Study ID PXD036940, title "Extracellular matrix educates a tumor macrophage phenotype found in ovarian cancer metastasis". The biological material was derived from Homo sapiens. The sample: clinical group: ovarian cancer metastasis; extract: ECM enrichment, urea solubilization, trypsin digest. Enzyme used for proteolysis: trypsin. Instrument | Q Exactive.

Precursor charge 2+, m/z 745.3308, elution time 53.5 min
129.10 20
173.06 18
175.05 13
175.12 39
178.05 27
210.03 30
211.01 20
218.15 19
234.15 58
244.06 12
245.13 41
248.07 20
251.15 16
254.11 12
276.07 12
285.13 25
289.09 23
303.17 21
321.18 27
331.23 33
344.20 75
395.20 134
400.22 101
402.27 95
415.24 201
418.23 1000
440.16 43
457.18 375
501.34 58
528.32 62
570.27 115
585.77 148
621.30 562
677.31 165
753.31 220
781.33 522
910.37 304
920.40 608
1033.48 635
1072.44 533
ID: (+43.01)-EFHLNESGDPSSK (0.90)
PTMs: carbamylation on the N-terminus | Molecular formula: C62H92N18O25 | Theoretical neutral mass: 1488.6481 Da | Share of listed intensity explained: 60% | Neutral mass: 1488.647 Da | Order taken from the database: N5-E6, S7-D9, S12-K13
Labelled peaks: 418.23 = y4 | 1033.48 = y10 | 920.40 = y9 | 1072.44 = b9 | 457.18 = b3 | 677.31 = y7 | 585.77 = y11^2 | 570.27 = b4 | 400.22 = y4-H2O | 234.15 = y2 | 321.18 = y3 | 285.13 = internal-FH | 303.17 = y3-H2O | 129.10 = y1-H2O | 173.06 = b1 | 251.15 = internal-HL